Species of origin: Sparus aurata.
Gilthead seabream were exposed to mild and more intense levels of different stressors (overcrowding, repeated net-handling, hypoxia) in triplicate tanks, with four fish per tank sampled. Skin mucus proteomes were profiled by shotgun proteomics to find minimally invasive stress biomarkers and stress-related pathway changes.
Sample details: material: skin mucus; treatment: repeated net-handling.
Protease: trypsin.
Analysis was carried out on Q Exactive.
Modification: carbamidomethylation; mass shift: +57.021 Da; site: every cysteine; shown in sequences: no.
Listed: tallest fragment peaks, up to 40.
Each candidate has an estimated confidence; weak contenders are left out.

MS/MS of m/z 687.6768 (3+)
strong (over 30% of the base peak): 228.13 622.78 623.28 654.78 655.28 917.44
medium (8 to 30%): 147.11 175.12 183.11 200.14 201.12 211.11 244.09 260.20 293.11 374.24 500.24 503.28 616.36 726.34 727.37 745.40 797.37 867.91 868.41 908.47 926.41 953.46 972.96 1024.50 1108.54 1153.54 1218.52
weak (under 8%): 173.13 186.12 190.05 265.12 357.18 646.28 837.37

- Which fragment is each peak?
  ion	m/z
y1 +K	147.11
y2 +L	260.20
y3 +N	374.24
y4 +E	503.28
y5 +I	616.36
y6 +E	745.40
y7 +Y	908.47
y9 +AE	1108.54
y14++	867.91
y15++ +V	917.44
b2 +VQ	228.13
b6	727.37
b8 +PE	953.46
b9 +A	1024.50
b10 +E	1153.54
y16-NH3++	972.96
b2-NH3	211.11
a2	200.14
EN internal	244.09
EY-CO internal	265.12
EY internal	293.11
QVE internal	357.18
VERD internal	500.24
y14++ 13C	868.41

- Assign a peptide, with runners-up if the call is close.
  VQVERDPEAEYEIENLK
Match probability: 99%
Next best: none in contention

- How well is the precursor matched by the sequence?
  The calculated m/z is 687.6760, so the error is +1.1 ppm.